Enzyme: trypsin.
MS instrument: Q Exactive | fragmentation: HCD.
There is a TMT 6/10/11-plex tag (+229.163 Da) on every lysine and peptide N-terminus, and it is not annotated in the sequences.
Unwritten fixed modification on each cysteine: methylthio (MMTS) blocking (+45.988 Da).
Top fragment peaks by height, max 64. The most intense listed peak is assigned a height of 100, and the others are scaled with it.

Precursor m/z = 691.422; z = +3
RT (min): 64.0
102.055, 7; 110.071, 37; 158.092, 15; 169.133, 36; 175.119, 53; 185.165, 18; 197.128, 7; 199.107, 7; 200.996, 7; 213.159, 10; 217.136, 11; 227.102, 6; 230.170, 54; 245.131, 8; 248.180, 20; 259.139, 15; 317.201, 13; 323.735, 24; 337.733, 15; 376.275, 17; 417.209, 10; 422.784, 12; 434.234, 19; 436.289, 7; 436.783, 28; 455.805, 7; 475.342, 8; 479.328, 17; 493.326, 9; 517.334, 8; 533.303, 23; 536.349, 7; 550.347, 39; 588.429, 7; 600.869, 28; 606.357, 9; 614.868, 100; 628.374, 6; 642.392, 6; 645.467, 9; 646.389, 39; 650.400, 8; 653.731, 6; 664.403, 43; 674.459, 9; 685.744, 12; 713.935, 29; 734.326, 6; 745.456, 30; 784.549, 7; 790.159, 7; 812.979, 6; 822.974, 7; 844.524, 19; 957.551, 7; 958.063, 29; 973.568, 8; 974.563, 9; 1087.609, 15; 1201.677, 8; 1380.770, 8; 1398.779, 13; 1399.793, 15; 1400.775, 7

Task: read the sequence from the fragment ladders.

Precursor m/z = 691.422, charge = 3+, neutral mass = 2071.244 Da.

The y ladder begins at 19.018 (water plus a proton) and is read from the C-terminus:
y1 175.119: +156.101 = R
y? 434.234: +259.115 = a gap that could be M + Q
y? 533.303: +99.069 = V
y? 646.389: +113.086 = L/I
y? 745.456: +99.067 = V
y? 844.524: +99.068 = V
y? 973.568: +129.044 = E
y? 1087.609: +114.041 = N
MH+ minus the last y ion: 984.64 = a gap of unknown composition

b ladder, read from the N-terminal end, beginning with a proton (1.007):
b1 317.201: +316.194 = S with the terminal +229.16
b2 674.459: +357.258 = K(+229.16)

Between the cleavages of b 674.459 and y 1087.609, by the precursor mass: 311.19 = a gap of unknown composition

Together the steps give SK[gap 311.19]NEVVLV[gap 259.115]R, with each open stretch written as its mass. Leu and Ile weigh the same, so both are written L.

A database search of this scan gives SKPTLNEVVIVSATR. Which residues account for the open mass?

311.19: PTL, 311.185 by calculation
259.115: SAT, 259.117 by calculation
The peptide's calculated mass is 2071.241 Da.

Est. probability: 0.99
Peak annotations:
y1 +R 175.119
y4 +SAT 434.234
y5 +V 533.303
y6 +I 646.389
y7 +V 745.456
y8 +V 844.524
y9 +E 973.568
y10 +N 1087.609
b1 +S 317.201
b2 +K 674.459
b2++ 337.733
b4++ +PT 436.783
b5++ +L 493.326
b6++ +N 550.347
b7++ +E 614.868
b8++ +V 664.403
b9++ +V 713.935
y1-NH3 158.092
y2-NH3 259.139
y4-NH3 417.209
y6-H2O 628.374
y13-H2O 1380.770
b7-NH3++ 606.357
precursor-NH3+++ 685.744
internal-VI-CO 185.165
internal-PT 199.107
internal-VI 213.159
immonium E 102.055
whole tag 230.170
y9 iso1 974.563